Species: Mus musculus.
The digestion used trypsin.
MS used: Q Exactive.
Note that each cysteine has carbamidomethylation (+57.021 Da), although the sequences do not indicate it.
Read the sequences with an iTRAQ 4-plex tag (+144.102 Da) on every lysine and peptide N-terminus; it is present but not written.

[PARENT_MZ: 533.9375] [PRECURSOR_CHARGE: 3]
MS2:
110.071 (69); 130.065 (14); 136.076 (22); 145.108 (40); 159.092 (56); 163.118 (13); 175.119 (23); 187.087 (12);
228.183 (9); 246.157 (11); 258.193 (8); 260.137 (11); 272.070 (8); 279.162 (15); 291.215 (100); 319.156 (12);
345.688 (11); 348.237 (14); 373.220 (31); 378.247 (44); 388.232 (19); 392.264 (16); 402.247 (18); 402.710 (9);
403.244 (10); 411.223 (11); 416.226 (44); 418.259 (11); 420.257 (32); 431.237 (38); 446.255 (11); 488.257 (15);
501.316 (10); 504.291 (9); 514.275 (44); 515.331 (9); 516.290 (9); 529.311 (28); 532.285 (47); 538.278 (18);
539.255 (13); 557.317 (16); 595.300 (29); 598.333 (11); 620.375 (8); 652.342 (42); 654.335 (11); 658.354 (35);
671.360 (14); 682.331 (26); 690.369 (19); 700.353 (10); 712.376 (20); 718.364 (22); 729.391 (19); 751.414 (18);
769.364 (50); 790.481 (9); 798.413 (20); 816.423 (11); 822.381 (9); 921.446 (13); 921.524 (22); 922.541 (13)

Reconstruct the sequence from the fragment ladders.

Precursor neutral mass is 1598.791 Da (m/z 533.9375, charge state 3+).

The y series goes from the C-terminus, and its starting value is water plus a proton (19.018):
y1 291.215: +272.197 = K(+144.10)
y2 378.247: +87.032 = S
y3 538.278: +160.031 = C(+57.02)
y4 595.300: +57.022 = G
y5 682.331: +87.031 = S
y6 769.364: +87.033 = S
What remains between the final y ion and the whole peptide (MH+)? 830.43 = a stretch that the mass alone does not identify

b series from the N-terminal end, starting value H+ (1.007):
b1 246.157: +245.150 = T with the terminal +144.10
b3 431.237: +185.080 = a gap that may be A + N, or G + Q (this step gives no order)
b4 532.285: +101.048 = T
b5 718.364: +186.079 = W

The complement of y 769.364 lies 113.08 from b 718.364: L/I

From these steps alone: T<185.080>TWLSSGCSK. L is written for L/I.

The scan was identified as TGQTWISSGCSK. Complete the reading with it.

185.080 Da is GQ, whose residues add up to 185.080.
Peptide mass: 1598.797 Da (calculated).

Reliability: 0.99
Fragment matches: 145.11 -> whole tag; 159.09 -> Imm-W; 246.16 -> b1; 291.22 -> y1; 378.25 -> y2; 403.24 -> a3; 431.24 -> b3; 504.29 -> a4; 514.28 -> b4-18; 532.29 -> b4; 538.28 -> y3; 595.30 -> y4; 682.33 -> y5; 690.37 -> a5; 700.35 -> b5-18; 718.36 -> b5; 769.36 -> y6